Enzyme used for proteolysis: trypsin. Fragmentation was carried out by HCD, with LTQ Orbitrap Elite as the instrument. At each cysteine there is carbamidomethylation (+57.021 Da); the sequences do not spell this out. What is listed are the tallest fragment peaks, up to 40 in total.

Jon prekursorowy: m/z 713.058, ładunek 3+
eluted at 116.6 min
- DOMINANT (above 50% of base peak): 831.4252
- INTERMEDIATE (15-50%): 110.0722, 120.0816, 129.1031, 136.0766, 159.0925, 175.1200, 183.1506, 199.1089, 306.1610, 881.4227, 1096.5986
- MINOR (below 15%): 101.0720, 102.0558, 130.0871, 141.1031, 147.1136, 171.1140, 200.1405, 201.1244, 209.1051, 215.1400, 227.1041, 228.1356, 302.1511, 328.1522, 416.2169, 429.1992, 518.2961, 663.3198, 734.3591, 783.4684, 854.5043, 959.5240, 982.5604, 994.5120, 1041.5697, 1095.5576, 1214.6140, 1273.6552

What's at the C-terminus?
Arginine (R)

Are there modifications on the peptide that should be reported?
No, none to report.

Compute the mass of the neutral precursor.
Neutral mass: 2136.152 Da; formula: (m/z − 1.00728) × 3.

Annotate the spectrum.
y7 = 831.4252, b10 = 1096.5986, y1 = 175.1200, b2 = 200.1405, b8 = 854.5043, Imm-Q = 101.0720, b9 = 982.5604, y4 = 518.2961, b7 = 783.4684, y9 = 1041.5697, Imm-E = 102.0558, internal-EDLA = 429.1992, y7^2+ = 416.2169

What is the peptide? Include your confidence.
* KALLEDLAQNPIPTDLTER (prob. 0.99)

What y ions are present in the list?
y1, y4, y7 and y9.

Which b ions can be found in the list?
b2, b7, b8, b9 and b10.

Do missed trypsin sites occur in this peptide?
Yes; the enzyme missed 1, after K1.

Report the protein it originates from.
Mitochondrial import receptor subunit TOM20 (TOM20, Q5AIA0), residues 64 to 82.